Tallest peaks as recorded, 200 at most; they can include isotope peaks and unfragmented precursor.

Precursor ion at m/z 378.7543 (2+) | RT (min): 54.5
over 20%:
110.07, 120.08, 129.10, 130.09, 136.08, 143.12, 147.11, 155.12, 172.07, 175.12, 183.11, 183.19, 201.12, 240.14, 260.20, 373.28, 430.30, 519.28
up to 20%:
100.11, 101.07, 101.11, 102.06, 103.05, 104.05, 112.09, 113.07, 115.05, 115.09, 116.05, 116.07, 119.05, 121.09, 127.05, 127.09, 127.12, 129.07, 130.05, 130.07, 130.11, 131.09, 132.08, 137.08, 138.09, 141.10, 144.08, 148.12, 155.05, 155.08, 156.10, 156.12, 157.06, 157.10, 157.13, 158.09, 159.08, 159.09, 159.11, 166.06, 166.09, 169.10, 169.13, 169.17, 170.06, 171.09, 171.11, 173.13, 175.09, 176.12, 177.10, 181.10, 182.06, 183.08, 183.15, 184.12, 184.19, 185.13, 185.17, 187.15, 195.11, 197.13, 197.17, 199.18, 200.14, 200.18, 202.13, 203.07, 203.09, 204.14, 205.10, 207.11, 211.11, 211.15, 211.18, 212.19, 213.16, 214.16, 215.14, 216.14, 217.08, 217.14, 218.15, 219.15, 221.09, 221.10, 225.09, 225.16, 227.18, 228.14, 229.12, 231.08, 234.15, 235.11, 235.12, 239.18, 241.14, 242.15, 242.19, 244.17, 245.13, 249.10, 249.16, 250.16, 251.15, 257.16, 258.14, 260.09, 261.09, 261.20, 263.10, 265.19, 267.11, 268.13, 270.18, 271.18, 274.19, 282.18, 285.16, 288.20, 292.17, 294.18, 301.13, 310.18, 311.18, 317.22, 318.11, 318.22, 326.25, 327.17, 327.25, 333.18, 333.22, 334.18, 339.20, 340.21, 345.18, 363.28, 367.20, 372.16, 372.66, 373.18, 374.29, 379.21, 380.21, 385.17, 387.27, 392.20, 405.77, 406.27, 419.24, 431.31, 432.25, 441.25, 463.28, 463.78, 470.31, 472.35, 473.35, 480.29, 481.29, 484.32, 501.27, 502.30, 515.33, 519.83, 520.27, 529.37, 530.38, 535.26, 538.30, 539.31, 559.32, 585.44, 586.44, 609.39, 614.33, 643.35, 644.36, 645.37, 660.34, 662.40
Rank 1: GNIVLIK
Reliability: 0.95
Mods: none
Molecular formula: C35H65N9O9
Calculated monoisotopic mass: 755.4905 Da
Intensity explained: 27%
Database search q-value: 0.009
Source protein: Peptide hydrolase (APE3, A0A1D8PI95)
Organism: Candida albicans
Residues whose order the peaks leave open: G1-N2
Fragment assignments:
- imm K, 101.11
- y1-H2O, 129.10
- y1-NH3, 130.09
- y1-NH3 isotope, 131.09
- y1, 147.11
- y1 isotope, 148.12
- b2-NH3, 155.05
- b2, 172.07
- y2-H2O, 242.19
- a3, 257.16
- y2, 260.20
- y2 isotope, 261.20
- b3-NH3, 268.13
- b3, 285.16
- internal IVL, 326.25
- internal IVL isotope, 327.25
- b4-NH3, 367.20
- y3, 373.28
- y3 isotope, 374.29
- y4, 472.35
- y4 isotope, 473.35
- b5-NH3, 480.29
- b5-NH3 isotope, 481.29
- y5, 585.44
- y5 isotope, 586.44

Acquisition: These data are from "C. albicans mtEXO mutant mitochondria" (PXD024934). The sample was taken from Candida albicans. Experimental condition: material: isolated mitochondria; extract: FASP trypsin digest. Proteolysis was carried out with trypsin. How were the spectra acquired? On LTQ Orbitrap Elite, using HCD.